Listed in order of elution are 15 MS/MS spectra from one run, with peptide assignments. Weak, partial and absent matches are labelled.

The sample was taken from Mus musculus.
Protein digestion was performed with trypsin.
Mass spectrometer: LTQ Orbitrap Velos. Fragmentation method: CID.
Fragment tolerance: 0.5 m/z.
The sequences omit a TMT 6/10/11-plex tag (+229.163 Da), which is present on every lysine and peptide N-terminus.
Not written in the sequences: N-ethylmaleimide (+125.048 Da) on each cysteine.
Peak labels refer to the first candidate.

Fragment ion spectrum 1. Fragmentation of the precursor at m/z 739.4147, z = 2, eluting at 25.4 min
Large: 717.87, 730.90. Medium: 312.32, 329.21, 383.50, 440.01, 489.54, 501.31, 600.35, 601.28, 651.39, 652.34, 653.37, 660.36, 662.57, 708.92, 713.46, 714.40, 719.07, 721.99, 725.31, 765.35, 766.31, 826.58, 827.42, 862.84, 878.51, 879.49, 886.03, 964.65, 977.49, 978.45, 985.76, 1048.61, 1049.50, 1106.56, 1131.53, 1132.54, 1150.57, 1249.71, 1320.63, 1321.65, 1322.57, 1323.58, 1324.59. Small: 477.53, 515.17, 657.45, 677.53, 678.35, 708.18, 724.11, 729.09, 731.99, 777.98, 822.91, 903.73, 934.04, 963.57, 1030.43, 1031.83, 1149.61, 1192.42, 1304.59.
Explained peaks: 329.21 = y_3; 501.31 = y_5; 515.17 = b_2; 600.35 = y_6; 601.28 = y_6 M+1; 713.46 = y_7; 730.90 = precursor-H2O²⁺; 765.35 = b_4; 826.58 = y_8; 878.51 = b_5; 963.57 = y_9; 977.49 = b_6; 1048.61 = b_7; 1131.53 = b_8-H2O; 1149.61 = b_8
Sequence: GCHLLVATPGR (99%)

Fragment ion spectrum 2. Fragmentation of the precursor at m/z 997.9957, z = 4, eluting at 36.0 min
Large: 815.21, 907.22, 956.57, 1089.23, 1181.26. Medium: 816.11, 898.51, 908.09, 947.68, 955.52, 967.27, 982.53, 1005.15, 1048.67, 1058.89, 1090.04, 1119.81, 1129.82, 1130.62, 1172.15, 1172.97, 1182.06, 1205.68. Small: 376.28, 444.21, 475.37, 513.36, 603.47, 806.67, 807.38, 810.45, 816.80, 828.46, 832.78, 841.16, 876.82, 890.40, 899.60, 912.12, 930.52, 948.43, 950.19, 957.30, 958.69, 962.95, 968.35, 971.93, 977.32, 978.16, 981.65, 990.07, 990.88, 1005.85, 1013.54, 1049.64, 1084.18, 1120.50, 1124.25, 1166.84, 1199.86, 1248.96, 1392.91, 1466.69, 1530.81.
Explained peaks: 376.28 = y_1; 475.37 = y_2; 603.47 = y_3; 815.21 = b_6 or y_12²⁺; 841.16 = b_13²⁺; 907.22 = y_14²⁺; 912.12 = b_15²⁺; 930.52 = y_6; 947.68 = b_16²⁺; 1005.15 = b_17²⁺; 1048.67 = y_17²⁺; 1058.89 = y_27³⁺ or y_7; 1084.18 = y_18²⁺; 1089.23 = b_19²⁺; 1119.81 = y_19²⁺; 1172.15 = b_21-H2O²⁺; 1181.26 = b_21²⁺; 1205.68 = y_8
Sequence: EEAQAGEQDLNHEAAADPAPSPPNDFQNNVQVK (90%)

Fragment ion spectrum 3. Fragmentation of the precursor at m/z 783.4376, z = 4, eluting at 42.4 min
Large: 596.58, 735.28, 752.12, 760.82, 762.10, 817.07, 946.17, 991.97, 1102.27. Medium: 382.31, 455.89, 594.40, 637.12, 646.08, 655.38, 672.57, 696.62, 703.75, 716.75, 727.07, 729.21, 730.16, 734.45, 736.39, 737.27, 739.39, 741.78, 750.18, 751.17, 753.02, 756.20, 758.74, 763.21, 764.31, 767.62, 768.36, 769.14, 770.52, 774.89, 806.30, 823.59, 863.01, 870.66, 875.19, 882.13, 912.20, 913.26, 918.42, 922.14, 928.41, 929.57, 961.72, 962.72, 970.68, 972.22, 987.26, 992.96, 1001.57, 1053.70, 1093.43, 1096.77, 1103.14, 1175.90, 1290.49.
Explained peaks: 750.18 = b_11²⁺; 760.82 = y_9²⁺; 817.07 = y_10²⁺; 863.01 = y_3; 870.66 = b_13²⁺; 912.20 = b_14-H2O²⁺; 946.17 = y_12²⁺; 970.68 = b_15²⁺; 991.97 = y_4; 992.96 = y_4 M+1; 1053.70 = y_14²⁺; 1102.27 = y_15²⁺; 1175.90 = y_16²⁺
Sequence: HQQASFPSQEELQTVISEKEK (98%)

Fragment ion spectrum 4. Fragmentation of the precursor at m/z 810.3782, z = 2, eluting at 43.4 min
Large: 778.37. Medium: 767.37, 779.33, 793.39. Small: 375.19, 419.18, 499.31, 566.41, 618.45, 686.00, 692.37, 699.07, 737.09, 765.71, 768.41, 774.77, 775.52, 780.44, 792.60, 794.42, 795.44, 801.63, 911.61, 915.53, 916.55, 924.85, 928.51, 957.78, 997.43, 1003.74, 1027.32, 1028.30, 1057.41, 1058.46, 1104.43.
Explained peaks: none
Sequence: M[Oxidation]GEEICACIR (90%)

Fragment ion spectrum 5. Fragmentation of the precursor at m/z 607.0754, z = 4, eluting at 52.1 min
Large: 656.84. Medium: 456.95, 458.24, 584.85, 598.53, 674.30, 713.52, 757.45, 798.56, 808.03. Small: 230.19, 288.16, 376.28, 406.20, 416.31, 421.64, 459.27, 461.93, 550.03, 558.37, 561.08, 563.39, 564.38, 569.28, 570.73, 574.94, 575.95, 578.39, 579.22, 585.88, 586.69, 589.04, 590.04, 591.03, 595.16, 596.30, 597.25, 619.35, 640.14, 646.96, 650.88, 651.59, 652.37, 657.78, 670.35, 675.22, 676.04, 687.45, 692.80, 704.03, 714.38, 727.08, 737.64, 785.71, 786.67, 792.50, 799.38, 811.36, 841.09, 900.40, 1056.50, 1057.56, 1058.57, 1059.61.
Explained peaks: 288.16 = y_2; 456.95 = y_8²⁺; 458.24 = b_2; 459.27 = b_2 M+1; 584.85 = b_13³⁺; 650.88 = y_17-H2O³⁺ or y_11²⁺; 656.84 = y_17³⁺; 674.30 = y_6; 675.22 = y_6 M+1; 713.52 = b_17³⁺; 757.45 = b_11²⁺; 792.50 = y_14²⁺; 808.03 = b_12²⁺; 811.36 = y_7
Sequence: LDLRDPNALFETHGAEEIR (99%)

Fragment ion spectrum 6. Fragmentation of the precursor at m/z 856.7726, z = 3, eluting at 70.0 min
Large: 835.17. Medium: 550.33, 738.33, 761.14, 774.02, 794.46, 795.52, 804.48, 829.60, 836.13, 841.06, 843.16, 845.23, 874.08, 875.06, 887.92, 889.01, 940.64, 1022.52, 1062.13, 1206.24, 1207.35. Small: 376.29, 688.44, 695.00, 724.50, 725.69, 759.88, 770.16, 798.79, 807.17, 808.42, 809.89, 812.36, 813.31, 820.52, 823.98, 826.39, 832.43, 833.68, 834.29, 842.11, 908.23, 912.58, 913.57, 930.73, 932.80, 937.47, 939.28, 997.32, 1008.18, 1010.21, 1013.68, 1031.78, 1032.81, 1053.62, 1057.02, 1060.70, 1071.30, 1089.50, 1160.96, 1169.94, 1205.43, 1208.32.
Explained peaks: 376.29 = y_1; 550.33 = y_3; 688.44 = b_2; 695.00 = b_6²⁺; 738.33 = b_7²⁺; 774.02 = b_8²⁺; 794.46 = y_5; 795.52 = y_5 M+1; 887.92 = b_9²⁺; 1010.21 = b_11²⁺; 1022.52 = y_6; 1053.62 = b_12²⁺
Sequence: TKPFCCSACPFSSK (99%)

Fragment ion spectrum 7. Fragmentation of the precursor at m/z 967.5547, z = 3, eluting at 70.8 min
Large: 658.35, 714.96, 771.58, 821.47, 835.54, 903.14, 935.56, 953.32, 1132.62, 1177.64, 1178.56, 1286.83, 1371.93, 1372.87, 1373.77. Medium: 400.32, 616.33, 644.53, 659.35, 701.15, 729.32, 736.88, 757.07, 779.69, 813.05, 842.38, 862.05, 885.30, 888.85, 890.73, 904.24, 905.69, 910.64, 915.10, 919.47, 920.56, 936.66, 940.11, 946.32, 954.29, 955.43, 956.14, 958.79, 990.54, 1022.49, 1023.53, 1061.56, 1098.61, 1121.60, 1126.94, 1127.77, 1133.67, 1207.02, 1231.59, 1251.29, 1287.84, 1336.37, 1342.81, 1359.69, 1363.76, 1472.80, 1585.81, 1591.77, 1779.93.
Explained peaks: 400.32 = b_2; 616.33 = y_10²⁺; 658.35 = b_11²⁺; 714.96 = b_12²⁺; 736.88 = y_12²⁺; 771.58 = b_13²⁺; 835.54 = b_14²⁺; 862.05 = y_14²⁺; 885.30 = b_15²⁺; 890.73 = y_15²⁺; 920.56 = b_16²⁺; 940.11 = y_16²⁺; 956.14 = b_17²⁺; 990.54 = y_7; 1022.49 = b_8; 1023.53 = b_8 M+1; 1061.56 = y_8; 1098.61 = y_19²⁺; 1121.60 = b_9; 1126.94 = y_20²⁺; 1132.62 = y_9; 1133.67 = y_9 M+1; 1177.64 = y_21²⁺; 1231.59 = y_10; 1251.29 = y_22²⁺; 1286.83 = y_23²⁺; 1342.81 = y_11-NH3; 1359.69 = y_11; 1363.76 = b_23²⁺; 1472.80 = y_12; 1585.81 = y_13; 1779.93 = y_15
Sequence: VAFTGSTEVGHLIQVAAGSSNLKR (99%)

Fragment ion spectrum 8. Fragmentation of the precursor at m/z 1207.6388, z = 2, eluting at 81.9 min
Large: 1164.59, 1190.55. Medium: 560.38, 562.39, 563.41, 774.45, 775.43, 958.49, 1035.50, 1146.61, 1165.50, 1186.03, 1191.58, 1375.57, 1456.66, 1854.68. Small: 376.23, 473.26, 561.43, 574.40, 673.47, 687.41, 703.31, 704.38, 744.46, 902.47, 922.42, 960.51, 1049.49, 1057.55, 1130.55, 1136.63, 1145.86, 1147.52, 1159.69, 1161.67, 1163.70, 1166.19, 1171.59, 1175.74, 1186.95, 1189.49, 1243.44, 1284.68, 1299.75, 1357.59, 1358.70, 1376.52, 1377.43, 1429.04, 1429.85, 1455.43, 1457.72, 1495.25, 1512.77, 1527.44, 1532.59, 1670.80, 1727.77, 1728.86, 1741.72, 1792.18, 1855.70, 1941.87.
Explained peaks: 376.23 = y_1; 473.26 = b_2; 560.38 = y_3; 561.43 = y_3 M+1; 673.47 = y_4; 687.41 = b_4; 744.46 = b_5; 902.47 = b_7; 958.49 = y_6; 1057.55 = y_7; 1130.55 = b_8; 1171.59 = y_8; 1243.44 = b_9; 1284.68 = y_9; 1357.59 = b_10; 1358.70 = b_10 M+1; 1456.66 = b_11; 1457.72 = b_11 M+1; 1512.77 = y_10; 1670.80 = y_12; 1727.77 = y_13; 1728.86 = y_13 M+1; 1741.72 = b_13; 1854.68 = b_14; 1855.70 = b_14 M+1; 1941.87 = y_15
Sequence: NETLGGTCLNVGCIPSK (90%)

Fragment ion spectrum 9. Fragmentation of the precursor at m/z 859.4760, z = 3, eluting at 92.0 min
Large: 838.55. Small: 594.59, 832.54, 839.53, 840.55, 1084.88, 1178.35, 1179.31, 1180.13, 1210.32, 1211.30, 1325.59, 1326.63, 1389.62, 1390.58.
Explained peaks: 594.59 = b_7²⁺; 1389.62 = y_12; 1390.58 = y_12 M+1
Sequence: DMAGLLKPAACTM[Oxidation]LVSSLR (55%)

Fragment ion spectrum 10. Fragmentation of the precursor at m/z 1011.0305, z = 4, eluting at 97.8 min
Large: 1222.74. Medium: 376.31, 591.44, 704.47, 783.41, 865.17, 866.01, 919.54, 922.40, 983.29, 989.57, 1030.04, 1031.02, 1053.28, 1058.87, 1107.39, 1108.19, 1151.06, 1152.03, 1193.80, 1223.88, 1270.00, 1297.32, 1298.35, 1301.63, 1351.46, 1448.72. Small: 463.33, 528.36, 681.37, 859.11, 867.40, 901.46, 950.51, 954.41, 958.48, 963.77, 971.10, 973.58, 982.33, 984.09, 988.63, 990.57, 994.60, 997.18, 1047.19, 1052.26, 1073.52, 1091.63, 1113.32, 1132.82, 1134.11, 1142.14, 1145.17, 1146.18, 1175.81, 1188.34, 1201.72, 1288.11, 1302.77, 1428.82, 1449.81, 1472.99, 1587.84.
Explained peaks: 376.31 = y_1; 463.33 = y_2; 591.44 = y_3; 704.47 = y_4; 865.17 = y_19³⁺; 867.40 = y_5; 919.54 = b_13²⁺; 954.41 = y_6; 989.57 = b_15-H2O²⁺; 1052.26 = y_15²⁺; 1073.52 = b_8; 1270.00 = b_18²⁺; 1288.11 = y_19-H2O²⁺; 1297.32 = y_19²⁺; 1301.63 = b_9; 1302.77 = b_9 M+1; 1351.46 = b_19²⁺; 1448.72 = b_10; 1449.81 = b_10 M+1; 1587.84 = b_24²⁺
Sequence: ITQSSLTICFPEYTGANKYDEAASYIQSK (99%)

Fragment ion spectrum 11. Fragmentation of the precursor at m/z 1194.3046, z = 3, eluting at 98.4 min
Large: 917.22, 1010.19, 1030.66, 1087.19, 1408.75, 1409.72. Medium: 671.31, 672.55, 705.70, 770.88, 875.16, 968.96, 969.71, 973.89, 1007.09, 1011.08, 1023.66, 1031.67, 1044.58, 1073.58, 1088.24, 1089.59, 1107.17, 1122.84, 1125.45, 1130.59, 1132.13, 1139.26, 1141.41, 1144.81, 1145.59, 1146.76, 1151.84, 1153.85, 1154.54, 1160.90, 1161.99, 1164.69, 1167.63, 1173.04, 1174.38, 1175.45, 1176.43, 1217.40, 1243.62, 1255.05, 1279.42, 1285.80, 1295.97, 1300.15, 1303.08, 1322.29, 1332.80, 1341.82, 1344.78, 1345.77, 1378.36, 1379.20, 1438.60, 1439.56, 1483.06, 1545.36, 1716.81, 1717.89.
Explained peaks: 671.31 = y_5-NH3; 875.16 = y_14²⁺; 917.22 = b_12²⁺; 973.89 = b_13²⁺ or y_16-H2O²⁺; 1030.66 = b_14²⁺; 1087.19 = b_15²⁺; 1130.59 = y_9-H2O; 1217.40 = b_17²⁺; 1408.75 = y_11; 1409.72 = y_11 M+1; 1483.06 = b_22²⁺
Sequence: AKCELSSSVQTDINLPYLTMDASGPK (90%)

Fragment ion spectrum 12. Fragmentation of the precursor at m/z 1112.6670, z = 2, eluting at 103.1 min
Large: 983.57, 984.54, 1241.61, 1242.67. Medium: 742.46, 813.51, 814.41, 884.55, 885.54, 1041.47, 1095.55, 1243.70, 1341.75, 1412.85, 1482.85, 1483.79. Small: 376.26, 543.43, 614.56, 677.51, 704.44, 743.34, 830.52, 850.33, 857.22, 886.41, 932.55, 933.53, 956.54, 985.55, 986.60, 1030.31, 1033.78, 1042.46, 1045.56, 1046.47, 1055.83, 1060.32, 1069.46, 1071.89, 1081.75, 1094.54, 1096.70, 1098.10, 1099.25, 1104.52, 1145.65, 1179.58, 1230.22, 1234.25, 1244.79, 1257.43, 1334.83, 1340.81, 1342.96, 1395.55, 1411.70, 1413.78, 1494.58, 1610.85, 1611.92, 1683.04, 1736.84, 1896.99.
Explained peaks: 376.26 = y_1; 704.44 = y_5; 742.46 = b_5; 743.34 = b_5 M+1; 813.51 = b_6; 814.41 = b_6 M+1; 884.55 = b_7; 885.54 = b_7 M+1; 932.55 = y_6; 983.57 = b_8; 984.54 = b_8 M+1; 1045.56 = y_7; 1046.47 = y_7 M+1; 1179.58 = b_10; 1241.61 = y_9; 1340.81 = y_10; 1411.70 = y_11; 1482.85 = y_12; 1610.85 = y_13
Sequence: VTLAQAAVPVLCGSALK (99%)

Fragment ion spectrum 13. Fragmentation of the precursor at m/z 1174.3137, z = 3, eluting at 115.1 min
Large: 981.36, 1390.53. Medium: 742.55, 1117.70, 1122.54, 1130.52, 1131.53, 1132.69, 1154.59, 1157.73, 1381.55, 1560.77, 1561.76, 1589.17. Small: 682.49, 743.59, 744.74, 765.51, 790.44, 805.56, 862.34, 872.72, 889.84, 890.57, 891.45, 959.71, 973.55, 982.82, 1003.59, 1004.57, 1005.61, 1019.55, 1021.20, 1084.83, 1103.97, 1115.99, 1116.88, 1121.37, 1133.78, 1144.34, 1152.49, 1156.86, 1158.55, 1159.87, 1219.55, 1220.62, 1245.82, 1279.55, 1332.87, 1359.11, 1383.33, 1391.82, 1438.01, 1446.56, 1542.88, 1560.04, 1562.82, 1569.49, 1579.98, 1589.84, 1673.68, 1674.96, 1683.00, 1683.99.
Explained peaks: 742.55 = y_4; 743.59 = y_4 M+1; 805.56 = b_7; 981.36 = y_14²⁺; 1019.55 = b_9; 1130.52 = y_17²⁺; 1390.53 = b_24²⁺; 1391.82 = y_10-H2O; 1438.01 = y_23²⁺; 1560.77 = b_14 or y_26²⁺; 1589.17 = y_27²⁺
Sequence: DGSASGTTLLEALDCILPPTRPTDKPLR (90%)

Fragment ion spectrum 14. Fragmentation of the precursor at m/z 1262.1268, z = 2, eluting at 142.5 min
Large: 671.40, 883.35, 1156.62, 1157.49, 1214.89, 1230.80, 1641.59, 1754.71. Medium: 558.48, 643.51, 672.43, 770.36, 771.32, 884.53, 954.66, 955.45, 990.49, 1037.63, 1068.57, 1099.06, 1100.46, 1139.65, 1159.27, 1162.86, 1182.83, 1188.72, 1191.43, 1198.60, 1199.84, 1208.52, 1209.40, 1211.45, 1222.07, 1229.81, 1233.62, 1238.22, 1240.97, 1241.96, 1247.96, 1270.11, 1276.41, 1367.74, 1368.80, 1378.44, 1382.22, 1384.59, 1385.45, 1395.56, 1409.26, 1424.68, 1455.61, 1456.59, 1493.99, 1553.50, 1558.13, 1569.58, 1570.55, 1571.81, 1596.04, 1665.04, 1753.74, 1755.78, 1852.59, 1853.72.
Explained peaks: 671.40 = b_5; 672.43 = b_5 M+1; 770.36 = b_6; 771.32 = b_6 M+1; 954.66 = b_8; 1068.57 = b_9; 1139.65 = b_10; 1156.62 = y_9; 1367.74 = b_11; 1368.80 = b_11 M+1; 1384.59 = y_10; 1385.45 = y_10 M+1; 1424.68 = b_12; 1455.61 = y_11; 1569.58 = y_12; 1753.74 = y_14; 1754.71 = y_14 M+1
Sequence: DVGGIVLANACGPCIGQWDR (90%)

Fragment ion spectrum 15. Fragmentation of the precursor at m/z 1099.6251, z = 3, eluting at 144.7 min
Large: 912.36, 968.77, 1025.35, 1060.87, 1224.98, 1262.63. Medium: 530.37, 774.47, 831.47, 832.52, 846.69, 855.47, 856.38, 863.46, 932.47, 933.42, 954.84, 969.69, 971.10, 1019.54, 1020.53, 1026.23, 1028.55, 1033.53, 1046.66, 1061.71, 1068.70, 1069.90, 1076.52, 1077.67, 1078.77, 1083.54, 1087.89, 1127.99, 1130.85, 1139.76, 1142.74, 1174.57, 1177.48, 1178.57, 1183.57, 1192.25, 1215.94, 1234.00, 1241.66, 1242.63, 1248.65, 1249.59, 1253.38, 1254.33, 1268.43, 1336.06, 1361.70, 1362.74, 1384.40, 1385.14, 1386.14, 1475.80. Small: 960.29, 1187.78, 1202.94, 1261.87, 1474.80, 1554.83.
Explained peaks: 530.37 = y_3; 774.47 = y_5; 831.47 = y_6; 832.52 = y_6 M+1; 855.47 = b_14²⁺; 863.46 = y_15²⁺; 912.36 = b_15²⁺; 932.47 = y_7; 933.42 = y_7 M+1; 968.77 = b_16²⁺; 1019.54 = y_8; 1020.53 = y_8 M+1; 1025.35 = b_17²⁺; 1028.55 = y_18²⁺; 1060.87 = b_18²⁺; 1076.52 = y_9; 1077.67 = y_9 M+1; 1130.85 = b_20-H2O²⁺; 1139.76 = b_20²⁺; 1177.48 = y_10; 1178.57 = y_10 M+1; 1234.00 = b_22²⁺; 1241.66 = b_10; 1242.63 = b_10 M+1; 1248.65 = y_11; 1249.59 = y_11 M+1; 1253.38 = b_23-H2O²⁺; 1262.63 = b_23²⁺; 1361.70 = y_12; 1384.40 = b_25²⁺; 1474.80 = y_13; 1554.83 = b_13-H2O
Sequence: MVLLQGGEALPFSHLILATGSTGPFPGK (99%)